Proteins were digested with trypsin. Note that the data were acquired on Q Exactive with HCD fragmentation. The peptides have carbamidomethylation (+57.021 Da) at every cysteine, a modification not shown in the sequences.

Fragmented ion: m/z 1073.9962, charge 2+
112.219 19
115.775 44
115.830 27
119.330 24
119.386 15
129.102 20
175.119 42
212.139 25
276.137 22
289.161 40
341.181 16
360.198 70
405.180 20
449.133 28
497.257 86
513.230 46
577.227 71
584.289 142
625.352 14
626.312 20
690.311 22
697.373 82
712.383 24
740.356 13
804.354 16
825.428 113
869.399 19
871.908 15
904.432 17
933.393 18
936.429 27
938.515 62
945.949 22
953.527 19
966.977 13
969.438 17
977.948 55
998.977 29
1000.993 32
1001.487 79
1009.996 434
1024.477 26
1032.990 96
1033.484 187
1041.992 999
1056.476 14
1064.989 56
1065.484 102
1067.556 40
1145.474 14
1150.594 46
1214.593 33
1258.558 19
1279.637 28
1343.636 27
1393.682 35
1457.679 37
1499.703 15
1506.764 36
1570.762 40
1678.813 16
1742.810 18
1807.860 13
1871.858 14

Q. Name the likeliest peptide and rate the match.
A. KM[Oxidation]EGDLNEM[Oxidation]EIQLSHANR
Certainty: confident
Other candidates: -

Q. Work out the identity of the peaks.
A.
y1: 175.119
b2-CH4SO: 212.139
b2: 276.137
y2: 289.161
b3-CH4SO: 341.181
y3: 360.198
b3: 405.180
internal M[Oxidation]EGD: 449.133
y4: 497.257
b5-CH4SO: 513.230
b5: 577.227
y5: 584.289
b6-CH4SO: 626.312
b6: 690.311
y6: 697.373
b7-CH4SO: 740.356
b7: 804.354
y7: 825.428
b8-CH4SO: 869.399
y15++: 871.908
y16-CH4SO++: 904.432
b8: 933.393
y16++: 936.429
y8: 938.515
parent-CH4SO++: 1041.992
parent-H2O++: 1064.989
parent-NH3++: 1065.484
y9: 1067.556
b10-CH4SO: 1145.474
y10-CH4SO: 1150.594
y10: 1214.593
b11-CH4SO: 1258.558
y11-CH4SO: 1279.637
y11: 1343.636
y12-CH4SO: 1393.682
y12: 1457.679
b13-CH4SO: 1499.703
y13-CH4SO: 1506.764
y13: 1570.762
y15-CH4SO: 1678.813
y15: 1742.810
y16-CH4SO: 1807.860
y16: 1871.858

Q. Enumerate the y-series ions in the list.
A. y1, y2, y3, y4, y5, y6, y7, y8, y9, y10, y11, y12, y13, y15 and y16.

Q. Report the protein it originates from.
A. Myosin-6 (MYH6, P13533), residues 1619 to 1636 (shared; other genes: 1).